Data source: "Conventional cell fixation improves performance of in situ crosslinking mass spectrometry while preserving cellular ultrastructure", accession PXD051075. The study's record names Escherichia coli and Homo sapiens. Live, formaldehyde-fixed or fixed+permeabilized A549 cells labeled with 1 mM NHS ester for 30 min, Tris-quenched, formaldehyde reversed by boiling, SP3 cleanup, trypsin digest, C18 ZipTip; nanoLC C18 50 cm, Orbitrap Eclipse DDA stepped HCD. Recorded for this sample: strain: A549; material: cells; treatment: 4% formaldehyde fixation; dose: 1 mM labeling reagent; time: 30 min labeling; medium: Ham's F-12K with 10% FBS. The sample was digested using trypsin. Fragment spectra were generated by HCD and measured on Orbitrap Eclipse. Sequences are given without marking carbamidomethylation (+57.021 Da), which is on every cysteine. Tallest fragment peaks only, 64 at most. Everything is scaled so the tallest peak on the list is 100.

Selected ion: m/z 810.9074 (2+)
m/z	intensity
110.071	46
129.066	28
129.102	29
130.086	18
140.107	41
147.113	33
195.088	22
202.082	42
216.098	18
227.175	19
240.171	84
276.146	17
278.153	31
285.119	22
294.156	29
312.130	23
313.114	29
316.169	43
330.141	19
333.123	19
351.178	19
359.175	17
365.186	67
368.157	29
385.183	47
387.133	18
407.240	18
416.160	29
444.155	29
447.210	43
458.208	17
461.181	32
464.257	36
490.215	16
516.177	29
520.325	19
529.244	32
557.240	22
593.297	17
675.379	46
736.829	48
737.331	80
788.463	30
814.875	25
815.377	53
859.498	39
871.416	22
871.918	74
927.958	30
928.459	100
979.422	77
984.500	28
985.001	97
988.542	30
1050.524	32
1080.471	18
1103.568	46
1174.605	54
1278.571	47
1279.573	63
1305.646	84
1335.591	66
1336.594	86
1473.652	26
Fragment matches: 675.379 (y7) | 788.463 (y8) | 859.498 (y9) | 988.542 (y10) | 1103.568 (y11) | 1174.605 (y12) | 1305.646 (y13) | 316.169 (b2) | 447.210 (b3)
Best hit: K(+56.03)MMADEALGSGLVSR (confidence 90%)
Chemical formula: C67H117N19O23S2 | Calculated monoisotopic mass: 1619.8011 Da | Error: -0.5 ppm | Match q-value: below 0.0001 | Residues whose order the peaks leave open: K1-M2, G9-R15